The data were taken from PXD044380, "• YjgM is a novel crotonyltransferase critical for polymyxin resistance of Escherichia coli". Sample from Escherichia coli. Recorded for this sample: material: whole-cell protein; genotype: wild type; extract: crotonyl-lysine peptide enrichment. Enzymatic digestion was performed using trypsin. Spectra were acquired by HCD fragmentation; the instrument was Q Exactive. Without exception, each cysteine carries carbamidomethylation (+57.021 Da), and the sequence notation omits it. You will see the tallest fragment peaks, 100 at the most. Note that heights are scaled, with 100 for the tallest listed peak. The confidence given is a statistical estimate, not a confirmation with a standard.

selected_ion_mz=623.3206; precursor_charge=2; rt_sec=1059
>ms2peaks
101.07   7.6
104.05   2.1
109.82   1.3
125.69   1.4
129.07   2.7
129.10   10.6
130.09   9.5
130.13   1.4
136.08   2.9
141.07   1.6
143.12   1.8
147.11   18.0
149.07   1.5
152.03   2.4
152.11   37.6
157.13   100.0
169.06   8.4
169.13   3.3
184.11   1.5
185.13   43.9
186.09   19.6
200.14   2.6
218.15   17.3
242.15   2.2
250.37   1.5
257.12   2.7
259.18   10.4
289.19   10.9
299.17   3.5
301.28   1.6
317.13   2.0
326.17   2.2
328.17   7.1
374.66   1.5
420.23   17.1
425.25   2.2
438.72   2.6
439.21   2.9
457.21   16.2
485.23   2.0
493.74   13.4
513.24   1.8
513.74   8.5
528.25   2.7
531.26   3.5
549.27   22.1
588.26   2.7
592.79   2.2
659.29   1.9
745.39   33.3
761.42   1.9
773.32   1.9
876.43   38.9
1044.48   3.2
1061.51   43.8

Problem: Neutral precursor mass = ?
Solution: Result 1244.627 Da; calc: (m/z − 1.00728) × 2.

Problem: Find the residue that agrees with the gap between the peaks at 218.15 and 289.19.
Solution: The step is 71.04; alanine (A) has residue mass 71.04 and matches it.

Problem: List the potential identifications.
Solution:
1. ALGQMK[Crotonyl]EMAAK (confidence 99%)

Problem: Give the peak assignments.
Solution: [(147.11, "y1 +K"), (218.15, "y2 +A"), (289.19, "y3 +A"), (420.23, "y4 +M"), (549.27, "y5 +E"), (745.39, "y6 +K[Crotonyl]"), (876.43, "y7 +M"), (438.72, "y7^2"), (1061.51, "y9 +GQ"), (531.26, "y9^2"), (185.13, "b2 +AL"), (242.15, "b3 +G"), (129.10, "y1-18"), (130.09, "y1-17"), (200.14, "y2-18"), (493.74, "y8-18^2"), (1044.48, "y9-17"), (157.13, "a2"), (186.09, "internal-GQ"), (299.17, "internal-LGQ"), (317.13, "internal-GQM"), (326.17, "internal-K[Crotonyl]E"), (328.17, "internal-MK[Crotonyl]"), (457.21, "internal-MK[Crotonyl]E"), (528.25, "internal-K[Crotonyl]EMA"), (588.26, "internal-MK[Crotonyl]EM"), (101.07, "imm Q"), (104.05, "imm M")]

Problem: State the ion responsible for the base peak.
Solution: Peak m/z 157.13 -> a2: the first 2 residues (AL), charge 1+, minus CO.

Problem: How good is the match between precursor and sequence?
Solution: The calculated value is m/z 623.3201, and the resulting error is +0.7 ppm.

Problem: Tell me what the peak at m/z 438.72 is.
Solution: The peak at m/z 438.72 belongs to y7^2, i.e. the last 7 residues (MKEMAAK), charge 2+.